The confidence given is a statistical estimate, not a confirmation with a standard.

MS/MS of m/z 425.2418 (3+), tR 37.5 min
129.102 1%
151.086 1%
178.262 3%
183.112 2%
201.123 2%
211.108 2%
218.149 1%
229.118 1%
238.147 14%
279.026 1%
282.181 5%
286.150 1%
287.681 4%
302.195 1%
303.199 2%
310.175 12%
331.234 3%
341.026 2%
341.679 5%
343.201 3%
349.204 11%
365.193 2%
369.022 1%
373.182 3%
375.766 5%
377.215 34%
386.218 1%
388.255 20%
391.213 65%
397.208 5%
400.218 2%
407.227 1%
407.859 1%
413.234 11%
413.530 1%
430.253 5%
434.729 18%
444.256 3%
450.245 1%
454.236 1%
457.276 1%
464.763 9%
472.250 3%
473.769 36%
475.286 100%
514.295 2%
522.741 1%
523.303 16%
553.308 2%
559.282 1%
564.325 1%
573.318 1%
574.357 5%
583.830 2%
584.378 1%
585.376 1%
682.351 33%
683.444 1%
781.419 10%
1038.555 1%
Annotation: 218.149 is y2 +KA, 331.234 is y3 +I, 388.255 is y4 +G, 475.286 is y5 +S, 238.147 is y5^2, 574.357 is y6 +V, 287.681 is y6^2, 430.253 is y8^2 +RE, 473.769 is y9^2 +S, 523.303 is y10^2 +V, 349.204 is y10^3, 229.118 is b2 +EV, 400.218 is b7^2, 457.276 is y5-H2O, 343.201 is y7-H2O^2, 464.763 is y9-H2O^2, 514.295 is y10-H2O^2, 564.325 is y11-NH3^2, 211.108 is b2-H2O, 310.175 is b3-H2O, 397.208 is b4-H2O, 553.308 is b5-H2O, 682.351 is b6-H2O, 341.679 is b6-H2O^2, 781.419 is b7-H2O, 391.213 is b7-H2O^2, 434.729 is b8-H2O^2, 1038.555 is b10-H2O, 583.830 is b11-H2O^2, 201.123 is a2, 286.150 is RE internal, 373.182 is SRE internal, 472.250 is VSRE internal
Candidate: EVVSREVSGIKA
Reliability: confident, 99%
Mods: none
Chemical formula: C54H96N16O19
Intensity explained: 81%
Backbone bonds with an ion: 8 of 11
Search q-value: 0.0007

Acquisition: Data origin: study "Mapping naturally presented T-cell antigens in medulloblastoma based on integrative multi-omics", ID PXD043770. Origin (species): Homo sapiens. Conditions of this sample: material: brain tumor tissue; clinical group: medulloblastoma; extract: HLA class I immunoprecipitation (W6/32). There was no protease digestion in this experiment. Fragmentation by CID; spectra measured on Orbitrap Fusion Lumos.